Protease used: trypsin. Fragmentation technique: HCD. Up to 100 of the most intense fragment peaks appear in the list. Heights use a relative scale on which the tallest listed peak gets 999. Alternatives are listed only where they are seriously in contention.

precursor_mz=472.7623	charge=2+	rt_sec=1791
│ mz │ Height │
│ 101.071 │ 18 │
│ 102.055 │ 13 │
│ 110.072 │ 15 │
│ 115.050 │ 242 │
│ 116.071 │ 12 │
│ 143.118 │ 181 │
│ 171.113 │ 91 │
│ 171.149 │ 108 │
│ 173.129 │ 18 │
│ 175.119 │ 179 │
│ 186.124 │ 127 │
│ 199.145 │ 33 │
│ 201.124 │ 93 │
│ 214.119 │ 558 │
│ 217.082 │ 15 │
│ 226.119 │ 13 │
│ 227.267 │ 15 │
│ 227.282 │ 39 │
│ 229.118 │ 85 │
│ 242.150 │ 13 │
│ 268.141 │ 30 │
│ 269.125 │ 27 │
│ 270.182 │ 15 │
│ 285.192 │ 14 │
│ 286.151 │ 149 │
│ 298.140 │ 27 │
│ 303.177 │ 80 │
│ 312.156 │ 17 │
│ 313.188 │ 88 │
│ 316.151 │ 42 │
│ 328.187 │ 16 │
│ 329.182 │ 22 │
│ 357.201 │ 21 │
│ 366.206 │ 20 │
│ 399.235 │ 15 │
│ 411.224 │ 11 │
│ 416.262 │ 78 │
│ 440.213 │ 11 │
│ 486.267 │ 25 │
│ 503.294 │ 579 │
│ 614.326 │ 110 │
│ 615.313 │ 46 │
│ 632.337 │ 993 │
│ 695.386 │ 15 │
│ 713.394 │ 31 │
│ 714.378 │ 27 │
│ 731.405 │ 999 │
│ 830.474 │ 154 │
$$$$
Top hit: (carb)-AVVESIQR, probability 85%
Mods: carbamylation on the N-terminus
Molecular formula: C39H69N13O14
Calculated mass: 943.5087 Da
Intensity explained: 91%
Bonds covered: 7 of 7
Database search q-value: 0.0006
Peak identities: y(6)+ 731.405, y(5)+ 632.337, y(4)+ 503.294, b(2)+ 214.119, b(1)+ 115.050, y(1)+ 175.119, y(7)+ 830.474, y(2)-NH3+ 286.151, a(2)+ 186.124, y(5)-H2O+ 614.326, int VV-CO 171.149, int SI 201.124, b(3)+ 313.188, int VE 229.118, y(2)+ 303.177, y(3)+ 416.262, y(5)-NH3+ 615.313, int VES 316.151, int VV 199.145, y(6)-H2O+ 713.394, int VES-H2O 298.140, y(6)-NH3+ 714.378, y(4)-NH3+ 486.267, int SIQ 329.182, y(6)-H2O++ 357.201, y(6)++ 366.206, int SI-CO 173.129, imm(Q) 101.071, int VVE 328.187, y(3)-NH3+ 399.235, int ES 217.082, a(3)+ 285.192, int IQ 242.150, imm(E) 102.055